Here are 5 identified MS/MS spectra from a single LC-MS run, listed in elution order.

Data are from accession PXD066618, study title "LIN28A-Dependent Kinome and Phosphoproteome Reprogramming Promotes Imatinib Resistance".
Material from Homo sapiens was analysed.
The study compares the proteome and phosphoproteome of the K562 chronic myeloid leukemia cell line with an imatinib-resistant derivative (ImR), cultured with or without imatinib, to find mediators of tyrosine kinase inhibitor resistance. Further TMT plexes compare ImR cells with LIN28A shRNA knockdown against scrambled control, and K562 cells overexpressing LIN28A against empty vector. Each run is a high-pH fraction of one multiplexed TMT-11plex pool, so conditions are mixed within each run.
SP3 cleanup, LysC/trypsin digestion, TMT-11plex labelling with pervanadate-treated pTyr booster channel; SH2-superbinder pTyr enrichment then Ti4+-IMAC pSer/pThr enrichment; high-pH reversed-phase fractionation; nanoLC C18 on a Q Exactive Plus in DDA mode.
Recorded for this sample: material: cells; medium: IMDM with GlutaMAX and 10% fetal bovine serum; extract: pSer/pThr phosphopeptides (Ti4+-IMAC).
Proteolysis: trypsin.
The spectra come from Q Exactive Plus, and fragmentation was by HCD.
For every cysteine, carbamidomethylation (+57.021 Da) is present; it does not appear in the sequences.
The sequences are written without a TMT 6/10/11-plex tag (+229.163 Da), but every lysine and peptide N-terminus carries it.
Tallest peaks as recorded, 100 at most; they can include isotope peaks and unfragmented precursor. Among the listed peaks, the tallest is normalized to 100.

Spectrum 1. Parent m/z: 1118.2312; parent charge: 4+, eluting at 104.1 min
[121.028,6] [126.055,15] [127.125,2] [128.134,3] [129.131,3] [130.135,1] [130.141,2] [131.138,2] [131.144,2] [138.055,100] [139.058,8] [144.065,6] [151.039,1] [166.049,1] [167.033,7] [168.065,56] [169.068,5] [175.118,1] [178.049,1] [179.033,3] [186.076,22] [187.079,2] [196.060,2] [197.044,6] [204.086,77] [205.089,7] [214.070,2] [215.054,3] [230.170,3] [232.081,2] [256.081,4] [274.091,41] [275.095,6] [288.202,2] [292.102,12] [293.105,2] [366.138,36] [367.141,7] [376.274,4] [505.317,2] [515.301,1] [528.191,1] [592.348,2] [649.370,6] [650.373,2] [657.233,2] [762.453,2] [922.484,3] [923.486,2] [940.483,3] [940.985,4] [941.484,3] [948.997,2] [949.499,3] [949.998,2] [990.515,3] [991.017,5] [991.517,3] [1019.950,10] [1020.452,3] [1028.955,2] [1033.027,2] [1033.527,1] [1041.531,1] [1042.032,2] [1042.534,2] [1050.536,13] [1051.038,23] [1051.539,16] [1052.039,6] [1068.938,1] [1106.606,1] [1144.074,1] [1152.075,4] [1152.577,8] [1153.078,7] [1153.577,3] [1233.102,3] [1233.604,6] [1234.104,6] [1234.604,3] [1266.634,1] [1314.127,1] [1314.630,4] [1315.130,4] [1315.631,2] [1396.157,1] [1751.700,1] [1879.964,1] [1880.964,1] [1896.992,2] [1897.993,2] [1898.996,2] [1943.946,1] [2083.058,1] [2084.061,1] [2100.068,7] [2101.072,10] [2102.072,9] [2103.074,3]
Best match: NSSLCALCIGSEK carrying about 2571 Da of N-glycan of unsettled composition, taking the precursor as the M+2 isotope peak
Estimated confidence: very likely
Peak annotations:
m/z 127.125: tag reporter
m/z 128.134: tag reporter
m/z 129.131: tag reporter
m/z 130.135: tag reporter
m/z 130.141: tag reporter
m/z 131.138: tag reporter
m/z 131.144: tag reporter
m/z 138.055: ox HexNAc fragment
m/z 139.058: ox HexNAc fragment 13C
m/z 144.065: ox HexNAc fragment
m/z 168.065: ox HexNAc-2H2O
m/z 169.068: ox HexNAc-2H2O 13C
m/z 186.076: ox HexNAc-H2O
m/z 187.079: ox HexNAc-H2O 13C
m/z 204.086: ox HexNAc
m/z 205.089: ox HexNAc 13C
m/z 230.170: tag ion
m/z 274.091: ox NeuAc-H2O
m/z 275.095: ox NeuAc-H2O 13C
m/z 292.102: ox NeuAc
m/z 293.105: ox NeuAc 13C
m/z 366.138: ox HexHexNAc
m/z 367.141: ox HexHexNAc 13C
m/z 376.274: y(1)
m/z 505.317: y(2)
m/z 528.191: ox Hex2HexNAc
m/z 592.348: y(3)
m/z 649.370: y(4)
m/z 650.373: y(4) 13C
m/z 657.233: ox HexHexNAcNeuAc
m/z 762.453: y(5)
m/z 922.484: y(6)
m/z 923.486: y(6) 13C
m/z 948.997: Y0++
m/z 949.499: Y0++ 13C
m/z 949.998: Y0++ 13C2
m/z 1050.536: Y1++
m/z 1051.038: Y1++ 13C
m/z 1051.539: Y1++ 13C2
m/z 1052.039: Y1++ 13C3
m/z 1106.606: y(8)
m/z 1152.075: Y2++
m/z 1152.577: Y2++ 13C
m/z 1153.078: Y2++ 13C2
m/z 1153.577: Y2++ 13C3
m/z 1233.102: Y3++
m/z 1233.604: Y3++ 13C
m/z 1234.104: Y3++ 13C2
m/z 1234.604: Y3++ 13C3
m/z 1266.634: y(9)
m/z 1314.127: Y4++
m/z 1896.992: Y0
m/z 1897.993: Y0 13C
m/z 1898.996: Y0 13C2
m/z 2100.068: Y1
m/z 2101.072: Y1 13C
m/z 2102.072: Y1 13C2
m/z 2103.074: Y1 13C3

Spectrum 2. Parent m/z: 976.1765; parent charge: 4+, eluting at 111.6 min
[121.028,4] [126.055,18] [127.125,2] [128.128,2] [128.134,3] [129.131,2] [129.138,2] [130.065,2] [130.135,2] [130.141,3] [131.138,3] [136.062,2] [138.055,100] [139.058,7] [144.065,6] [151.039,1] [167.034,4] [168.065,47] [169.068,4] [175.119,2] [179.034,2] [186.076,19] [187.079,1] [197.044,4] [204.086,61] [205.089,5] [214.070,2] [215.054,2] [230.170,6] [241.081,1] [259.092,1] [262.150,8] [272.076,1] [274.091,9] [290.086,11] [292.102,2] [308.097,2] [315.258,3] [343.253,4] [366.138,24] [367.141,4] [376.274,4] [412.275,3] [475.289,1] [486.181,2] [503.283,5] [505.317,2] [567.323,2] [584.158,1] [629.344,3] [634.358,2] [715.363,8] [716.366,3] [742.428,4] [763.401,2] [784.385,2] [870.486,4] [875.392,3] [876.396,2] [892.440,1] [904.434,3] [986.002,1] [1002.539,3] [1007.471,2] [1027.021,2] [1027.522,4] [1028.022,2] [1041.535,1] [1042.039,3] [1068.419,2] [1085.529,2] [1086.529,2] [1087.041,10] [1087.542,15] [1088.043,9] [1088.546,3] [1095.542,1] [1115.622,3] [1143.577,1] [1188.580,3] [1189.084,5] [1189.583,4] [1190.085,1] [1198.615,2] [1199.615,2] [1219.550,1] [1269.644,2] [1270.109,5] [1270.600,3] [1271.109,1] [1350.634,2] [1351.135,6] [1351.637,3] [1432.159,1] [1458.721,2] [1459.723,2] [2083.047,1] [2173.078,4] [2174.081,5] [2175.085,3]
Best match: LCPDCPLLAPLNDSR, glycosylated (about 1931 Da of glycan, composition uncertain), taking the precursor as the M+1 isotope peak
Estimated confidence: very likely
Peak annotations:
m/z 127.125: tag reporter
m/z 128.128: tag reporter
m/z 128.134: tag reporter
m/z 129.131: tag reporter
m/z 129.138: tag reporter
m/z 130.135: tag reporter
m/z 130.141: tag reporter
m/z 131.138: tag reporter
m/z 138.055: ox HexNAc fragment
m/z 139.058: ox HexNAc fragment 13C
m/z 144.065: ox HexNAc fragment
m/z 168.065: ox HexNAc-2H2O
m/z 169.068: ox HexNAc-2H2O 13C
m/z 175.119: y(1)
m/z 186.076: ox HexNAc-H2O
m/z 187.079: ox HexNAc-H2O 13C
m/z 204.086: ox HexNAc
m/z 205.089: ox HexNAc 13C
m/z 230.170: tag ion
m/z 262.150: y(2)
m/z 315.258: a(1)
m/z 343.253: b(1)
m/z 366.138: ox HexHexNAc
m/z 367.141: ox HexHexNAc 13C
m/z 475.289: a(2)
m/z 503.283: b(2)
m/z 715.363: b(4)
m/z 716.366: b(4) 13C
m/z 875.392: b(5)
m/z 876.396: b(5) 13C
m/z 1085.529: b(7)
m/z 1086.529: b(7) 13C
m/z 1087.041: Y1++
m/z 1087.542: Y1++ 13C
m/z 1088.043: Y1++ 13C2
m/z 1088.546: Y1++ 13C3
m/z 1188.580: Y2++
m/z 1189.084: Y2++ 13C
m/z 1189.583: Y2++ 13C2
m/z 1190.085: Y2++ 13C3
m/z 1198.615: b(8)
m/z 1199.615: b(8) 13C
m/z 1269.644: b(9)
m/z 1350.634: Y4++
m/z 2173.078: Y1
m/z 2174.081: Y1 13C
m/z 2175.085: Y1 13C2

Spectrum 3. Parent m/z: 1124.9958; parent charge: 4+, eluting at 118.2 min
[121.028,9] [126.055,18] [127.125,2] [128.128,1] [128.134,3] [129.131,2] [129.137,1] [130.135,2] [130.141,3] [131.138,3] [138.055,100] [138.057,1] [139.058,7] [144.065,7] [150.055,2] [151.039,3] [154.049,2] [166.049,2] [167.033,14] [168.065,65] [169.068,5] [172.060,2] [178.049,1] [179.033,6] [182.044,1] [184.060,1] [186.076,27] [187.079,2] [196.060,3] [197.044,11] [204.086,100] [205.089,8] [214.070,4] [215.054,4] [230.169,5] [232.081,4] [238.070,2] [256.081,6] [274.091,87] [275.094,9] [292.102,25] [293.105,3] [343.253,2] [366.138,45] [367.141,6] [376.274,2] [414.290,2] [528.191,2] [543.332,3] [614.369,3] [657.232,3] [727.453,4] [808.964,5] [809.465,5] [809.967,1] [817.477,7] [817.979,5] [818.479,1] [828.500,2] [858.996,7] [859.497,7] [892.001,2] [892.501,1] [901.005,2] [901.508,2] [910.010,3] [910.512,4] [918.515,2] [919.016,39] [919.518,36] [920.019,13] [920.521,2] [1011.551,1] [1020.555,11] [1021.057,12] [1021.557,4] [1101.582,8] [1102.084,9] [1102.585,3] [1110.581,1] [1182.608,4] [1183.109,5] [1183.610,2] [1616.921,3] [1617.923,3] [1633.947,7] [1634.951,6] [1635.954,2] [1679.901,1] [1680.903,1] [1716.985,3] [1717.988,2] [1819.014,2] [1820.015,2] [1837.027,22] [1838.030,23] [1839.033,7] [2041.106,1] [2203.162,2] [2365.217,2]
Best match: LAEALTTSQN(+2861.00)K at M+2
Estimated confidence: very likely
Peak annotations:
m/z 127.125: tag reporter
m/z 128.128: tag reporter
m/z 128.134: tag reporter
m/z 129.131: tag reporter
m/z 129.137: tag reporter
m/z 130.135: tag reporter
m/z 130.141: tag reporter
m/z 131.138: tag reporter
m/z 138.055: ox HexNAc fragment
m/z 139.058: ox HexNAc fragment 13C
m/z 144.065: ox HexNAc fragment
m/z 168.065: ox HexNAc-2H2O
m/z 169.068: ox HexNAc-2H2O 13C
m/z 186.076: ox HexNAc-H2O
m/z 187.079: ox HexNAc-H2O 13C
m/z 204.086: ox HexNAc
m/z 205.089: ox HexNAc 13C
m/z 230.169: tag ion
m/z 274.091: ox NeuAc-H2O
m/z 275.094: ox NeuAc-H2O 13C
m/z 292.102: ox NeuAc
m/z 293.105: ox NeuAc 13C
m/z 343.253: b(1)
m/z 366.138: ox HexHexNAc
m/z 367.141: ox HexHexNAc 13C
m/z 376.274: y(1)
m/z 414.290: b(2)
m/z 528.191: ox Hex2HexNAc
m/z 543.332: b(3)
m/z 614.369: b(4)
m/z 657.232: ox HexHexNAcNeuAc
m/z 727.453: b(5)
m/z 817.477: Y0++
m/z 817.979: Y0++ 13C
m/z 818.479: Y0++ 13C2
m/z 828.500: b(6)
m/z 919.016: Y1++
m/z 919.518: Y1++ 13C
m/z 920.019: Y1++ 13C2
m/z 920.521: Y1++ 13C3
m/z 1020.555: Y2++
m/z 1021.057: Y2++ 13C
m/z 1021.557: Y2++ 13C2
m/z 1101.582: Y3++
m/z 1102.084: Y3++ 13C
m/z 1102.585: Y3++ 13C2
m/z 1182.608: Y4++
m/z 1183.109: Y4++ 13C
m/z 1183.610: Y4++ 13C2
m/z 1633.947: Y0
m/z 1634.951: Y0 13C
m/z 1635.954: Y0 13C2
m/z 1837.027: Y1
m/z 1838.030: Y1 13C
m/z 1839.033: Y1 13C2

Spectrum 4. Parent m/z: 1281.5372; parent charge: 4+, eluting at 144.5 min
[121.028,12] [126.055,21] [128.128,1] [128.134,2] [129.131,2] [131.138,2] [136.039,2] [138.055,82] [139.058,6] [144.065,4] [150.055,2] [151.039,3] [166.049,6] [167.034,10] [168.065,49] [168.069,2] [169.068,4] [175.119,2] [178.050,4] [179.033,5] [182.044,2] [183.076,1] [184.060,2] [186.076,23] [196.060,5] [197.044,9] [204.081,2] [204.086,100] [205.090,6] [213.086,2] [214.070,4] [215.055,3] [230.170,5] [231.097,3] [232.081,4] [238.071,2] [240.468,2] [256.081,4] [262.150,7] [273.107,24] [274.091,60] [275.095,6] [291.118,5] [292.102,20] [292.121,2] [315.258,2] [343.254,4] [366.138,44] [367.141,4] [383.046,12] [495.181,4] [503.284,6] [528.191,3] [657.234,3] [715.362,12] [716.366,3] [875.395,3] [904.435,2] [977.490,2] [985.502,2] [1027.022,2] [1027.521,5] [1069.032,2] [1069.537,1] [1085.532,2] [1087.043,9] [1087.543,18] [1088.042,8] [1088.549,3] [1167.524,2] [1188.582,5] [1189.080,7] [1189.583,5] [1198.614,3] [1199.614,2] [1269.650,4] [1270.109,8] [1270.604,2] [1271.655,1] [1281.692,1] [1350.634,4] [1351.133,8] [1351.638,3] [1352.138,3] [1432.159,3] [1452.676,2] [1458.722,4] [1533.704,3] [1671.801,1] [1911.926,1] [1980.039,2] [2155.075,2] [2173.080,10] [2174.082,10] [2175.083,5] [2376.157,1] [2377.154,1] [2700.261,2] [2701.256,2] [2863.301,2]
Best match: LCPDCPLLAPLN(+3152.10)DSR at M+1
Estimated confidence: very likely
Peak annotations:
m/z 128.128: tag reporter
m/z 128.134: tag reporter
m/z 129.131: tag reporter
m/z 131.138: tag reporter
m/z 138.055: ox HexNAc fragment
m/z 139.058: ox HexNAc fragment 13C
m/z 144.065: ox HexNAc fragment
m/z 168.065: ox HexNAc-2H2O
m/z 169.068: ox HexNAc-2H2O 13C
m/z 175.119: y(1)
m/z 186.076: ox HexNAc-H2O
m/z 204.086: ox HexNAc
m/z 205.090: ox HexNAc 13C
m/z 213.086: internal PD
m/z 230.170: tag ion
m/z 262.150: y(2)
m/z 274.091: ox NeuAc-H2O
m/z 275.095: ox NeuAc-H2O 13C
m/z 292.102: ox NeuAc
m/z 315.258: a(1)
m/z 343.254: b(1)
m/z 366.138: ox HexHexNAc
m/z 367.141: ox HexHexNAc 13C
m/z 503.284: b(2)
m/z 528.191: ox Hex2HexNAc
m/z 657.234: ox HexHexNAcNeuAc
m/z 715.362: b(4)
m/z 716.366: b(4) 13C
m/z 875.395: b(5)
m/z 985.502: Y0++
m/z 1085.532: b(7)
m/z 1087.043: Y1++
m/z 1087.543: Y1++ 13C
m/z 1088.042: Y1++ 13C2
m/z 1088.549: Y1++ 13C3
m/z 1188.582: Y2++
m/z 1189.080: Y2++ 13C
m/z 1189.583: Y2++ 13C2
m/z 1198.614: b(8)
m/z 1199.614: b(8) 13C
m/z 1269.650: b(9)
m/z 1350.634: Y4++
m/z 1351.133: Y4++ 13C
m/z 1351.638: Y4++ 13C2
m/z 1352.138: Y4++ 13C3
m/z 2173.080: Y1
m/z 2174.082: Y1 13C
m/z 2175.083: Y1 13C2
m/z 2376.157: Y2
m/z 2377.154: Y2 13C
m/z 2700.261: Y4
m/z 2701.256: Y4 13C

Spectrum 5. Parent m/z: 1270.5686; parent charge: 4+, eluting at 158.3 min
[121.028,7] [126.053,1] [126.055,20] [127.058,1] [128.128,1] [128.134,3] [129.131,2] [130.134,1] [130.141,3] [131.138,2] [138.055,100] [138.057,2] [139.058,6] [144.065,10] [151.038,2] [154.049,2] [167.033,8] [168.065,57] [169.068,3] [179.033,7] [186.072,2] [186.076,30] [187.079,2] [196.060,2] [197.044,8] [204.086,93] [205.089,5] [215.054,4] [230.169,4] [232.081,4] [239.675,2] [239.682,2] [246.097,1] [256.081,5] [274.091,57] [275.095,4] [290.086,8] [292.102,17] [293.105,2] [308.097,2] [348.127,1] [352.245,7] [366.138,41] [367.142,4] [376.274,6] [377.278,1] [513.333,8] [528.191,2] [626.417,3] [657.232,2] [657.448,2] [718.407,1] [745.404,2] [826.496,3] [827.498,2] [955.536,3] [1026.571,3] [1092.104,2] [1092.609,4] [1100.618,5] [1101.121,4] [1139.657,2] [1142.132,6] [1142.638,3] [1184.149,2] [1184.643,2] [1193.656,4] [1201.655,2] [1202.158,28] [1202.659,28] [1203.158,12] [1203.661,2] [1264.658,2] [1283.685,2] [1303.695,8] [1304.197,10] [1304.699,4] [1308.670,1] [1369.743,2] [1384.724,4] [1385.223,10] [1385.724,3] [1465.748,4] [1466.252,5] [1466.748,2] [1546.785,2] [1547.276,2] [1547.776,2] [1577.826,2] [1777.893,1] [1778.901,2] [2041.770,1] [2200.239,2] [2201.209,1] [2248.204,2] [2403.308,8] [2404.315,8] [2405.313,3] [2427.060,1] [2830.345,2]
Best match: GLGFN(+2876.99)LTELAEAEIHK at M+2
Estimated confidence: very likely
Peak annotations:
m/z 128.128: tag reporter
m/z 128.134: tag reporter
m/z 129.131: tag reporter
m/z 130.134: tag reporter
m/z 130.141: tag reporter
m/z 131.138: tag reporter
m/z 138.055: ox HexNAc fragment
m/z 139.058: ox HexNAc fragment 13C
m/z 144.065: ox HexNAc fragment
m/z 168.065: ox HexNAc-2H2O
m/z 169.068: ox HexNAc-2H2O 13C
m/z 186.076: ox HexNAc-H2O
m/z 187.079: ox HexNAc-H2O 13C
m/z 204.086: ox HexNAc
m/z 205.089: ox HexNAc 13C
m/z 230.169: tag ion
m/z 274.091: ox NeuAc-H2O
m/z 275.095: ox NeuAc-H2O 13C
m/z 290.086: ox NeuGc-H2O
m/z 292.102: ox NeuAc
m/z 293.105: ox NeuAc 13C
m/z 308.097: ox NeuGc
m/z 366.138: ox HexHexNAc
m/z 367.142: ox HexHexNAc 13C
m/z 376.274: y(1)
m/z 377.278: y(1) 13C
m/z 513.333: y(2)
m/z 528.191: ox Hex2HexNAc
m/z 626.417: y(3)
m/z 657.232: ox HexHexNAcNeuAc
m/z 718.407: b(5)
m/z 826.496: y(5)
m/z 827.498: y(5) 13C
m/z 955.536: y(6)
m/z 1026.571: y(7)
m/z 1100.618: Y0++
m/z 1101.121: Y0++ 13C
m/z 1139.657: y(8)
m/z 1202.158: Y1++
m/z 1202.659: Y1++ 13C
m/z 1203.158: Y1++ 13C2
m/z 1203.661: Y1++ 13C3
m/z 1303.695: Y2++
m/z 1304.197: Y2++ 13C
m/z 1304.699: Y2++ 13C2
m/z 1369.743: y(10)
m/z 1384.724: Y3++
m/z 1385.223: Y3++ 13C
m/z 1385.724: Y3++ 13C2
m/z 1465.748: Y4++
m/z 1466.252: Y4++ 13C
m/z 1466.748: Y4++ 13C2
m/z 1546.785: Y5++
m/z 1547.276: Y5++ 13C
m/z 1547.776: Y5++ 13C2
m/z 2200.239: Y0
m/z 2403.308: Y1
m/z 2404.315: Y1 13C
m/z 2405.313: Y1 13C2